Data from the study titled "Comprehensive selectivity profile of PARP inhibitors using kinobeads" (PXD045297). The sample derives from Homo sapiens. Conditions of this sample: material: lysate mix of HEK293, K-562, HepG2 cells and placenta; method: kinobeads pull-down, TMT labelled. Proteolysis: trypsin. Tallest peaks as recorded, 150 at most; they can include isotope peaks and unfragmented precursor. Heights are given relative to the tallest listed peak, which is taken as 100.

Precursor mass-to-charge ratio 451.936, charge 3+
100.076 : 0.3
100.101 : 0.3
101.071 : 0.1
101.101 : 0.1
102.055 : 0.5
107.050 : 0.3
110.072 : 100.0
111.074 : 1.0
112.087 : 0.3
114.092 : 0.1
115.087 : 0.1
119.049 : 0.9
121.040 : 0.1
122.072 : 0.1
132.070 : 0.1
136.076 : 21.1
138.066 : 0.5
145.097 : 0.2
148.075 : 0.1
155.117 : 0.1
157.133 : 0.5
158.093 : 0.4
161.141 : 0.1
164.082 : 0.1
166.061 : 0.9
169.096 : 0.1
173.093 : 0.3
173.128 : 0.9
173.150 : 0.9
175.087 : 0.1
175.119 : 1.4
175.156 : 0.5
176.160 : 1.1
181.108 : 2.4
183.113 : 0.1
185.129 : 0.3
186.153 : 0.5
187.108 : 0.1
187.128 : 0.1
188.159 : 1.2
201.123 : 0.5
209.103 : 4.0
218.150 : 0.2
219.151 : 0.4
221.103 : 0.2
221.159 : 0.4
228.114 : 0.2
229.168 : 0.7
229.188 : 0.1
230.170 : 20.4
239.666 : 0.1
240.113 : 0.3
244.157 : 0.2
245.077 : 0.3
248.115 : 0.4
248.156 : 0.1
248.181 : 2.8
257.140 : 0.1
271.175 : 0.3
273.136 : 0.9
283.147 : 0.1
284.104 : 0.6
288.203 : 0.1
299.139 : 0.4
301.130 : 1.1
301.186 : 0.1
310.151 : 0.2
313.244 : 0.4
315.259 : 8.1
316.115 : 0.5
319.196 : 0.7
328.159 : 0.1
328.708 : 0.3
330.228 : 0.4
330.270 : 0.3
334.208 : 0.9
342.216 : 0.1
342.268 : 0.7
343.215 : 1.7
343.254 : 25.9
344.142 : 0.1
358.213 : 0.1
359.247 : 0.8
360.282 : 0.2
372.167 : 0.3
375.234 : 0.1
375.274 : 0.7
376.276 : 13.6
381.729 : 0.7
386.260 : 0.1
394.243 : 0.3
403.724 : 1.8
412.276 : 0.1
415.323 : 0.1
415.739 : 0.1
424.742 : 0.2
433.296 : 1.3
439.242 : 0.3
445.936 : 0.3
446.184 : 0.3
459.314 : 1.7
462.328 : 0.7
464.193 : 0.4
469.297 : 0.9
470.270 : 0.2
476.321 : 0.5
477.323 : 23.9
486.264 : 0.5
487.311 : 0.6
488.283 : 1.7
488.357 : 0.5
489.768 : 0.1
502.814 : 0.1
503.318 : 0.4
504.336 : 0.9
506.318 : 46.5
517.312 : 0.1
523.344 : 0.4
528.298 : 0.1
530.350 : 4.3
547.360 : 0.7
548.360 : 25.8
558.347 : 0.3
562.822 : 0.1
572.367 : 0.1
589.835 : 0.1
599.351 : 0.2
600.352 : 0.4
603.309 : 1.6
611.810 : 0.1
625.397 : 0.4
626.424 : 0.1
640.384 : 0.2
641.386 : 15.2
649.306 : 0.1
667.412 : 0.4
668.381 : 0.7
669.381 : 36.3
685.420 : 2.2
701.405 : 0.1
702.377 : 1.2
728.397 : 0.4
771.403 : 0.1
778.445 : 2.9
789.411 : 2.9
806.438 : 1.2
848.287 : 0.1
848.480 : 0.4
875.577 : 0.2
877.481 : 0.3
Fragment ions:
H immonium 110.072
H immonium isotope 111.074
Y immonium 136.076
int. AT-CO 145.097
int. AT 173.093
int. HA-CO 181.108
int. HA 209.103
tag ion 230.170
int. YH-CO 273.136
int. YH 301.130
int. HAT 310.151
a1+ 315.259
y4-H2O++ 334.208
y4++ 343.215
b1+ 343.254
y1-NH3+ 359.247
int. YHA 372.167
y1+ 376.276
b4++ 403.724
y5-H2O++ 415.739
y5++ 424.742
b5++ 439.242
prec-H2O+++ 445.936
y2-H2O+ 459.314
int. YYH 464.193
y2+ 477.323
b6++ 489.768
b2+ 506.318
y3-H2O+ 530.350
y3+ 548.360
a3+ 641.386
y4-H2O+ 667.412
b3+ 669.381
y4+ 685.420
a4+ 778.445
b4+ 806.438
y5+ 848.480
b5+ 877.481
Plausible peptides:
  [TMT6plex]-LYYHATK[TMT6plex]	firm, 99%
PTMs: a TMT 6/10/11-plex tag on the N-terminus and a TMT 6/10/11-plex tag on K7 | Elemental formula: C59[13C]8H102N12[15N]2O15 | Bond coverage: 6 of 6 | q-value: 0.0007 | Source protein: Serine/threonine-protein kinase TBK1 (TBK1, Q9UHD2) | Protein positions: 590-596 | Organism: Homo sapiens | Precursor neutral mass: 1352.786 Da | Order not shown by the fragments: none